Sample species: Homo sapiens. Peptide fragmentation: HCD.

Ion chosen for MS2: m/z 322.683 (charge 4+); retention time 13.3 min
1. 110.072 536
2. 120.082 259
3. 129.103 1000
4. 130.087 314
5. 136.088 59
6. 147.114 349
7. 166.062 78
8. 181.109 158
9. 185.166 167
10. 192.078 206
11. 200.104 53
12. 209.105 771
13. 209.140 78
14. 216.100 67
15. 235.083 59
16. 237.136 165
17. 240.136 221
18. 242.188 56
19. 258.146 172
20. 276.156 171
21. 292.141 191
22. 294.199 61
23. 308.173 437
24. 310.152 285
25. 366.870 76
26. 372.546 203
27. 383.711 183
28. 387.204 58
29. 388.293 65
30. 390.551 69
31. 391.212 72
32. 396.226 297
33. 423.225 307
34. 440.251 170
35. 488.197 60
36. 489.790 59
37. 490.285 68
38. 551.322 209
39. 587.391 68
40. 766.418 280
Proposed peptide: TAHVLSQKFEK
ID confidence: 0.99
Modified residues: none
Bond coverage: 9 of 10
Taxon: Homo sapiens
Order not fixed by the main ion series: S6-Q7
Peak annotations:
110.072 immonium H
120.082 immonium F
129.103 y(1)-18
130.087 y(1)-17
147.114 y(1)
181.109 internal AH-28
209.105 internal AH
209.140 internal HV-28
216.100 internal SQ
237.136 internal HV
258.146 y(2)-18
276.156 y(2)
292.141 b(3)-18
308.173 internal AHV
310.152 b(3)
372.546 y(9)(3+)
383.711 y(6)(2+)
391.212 b(4)-18
396.226 y(10)(3+)
423.225 y(3)
440.251 y(7)(2+)
489.790 y(8)(2+)
551.322 y(4)
766.418 y(6)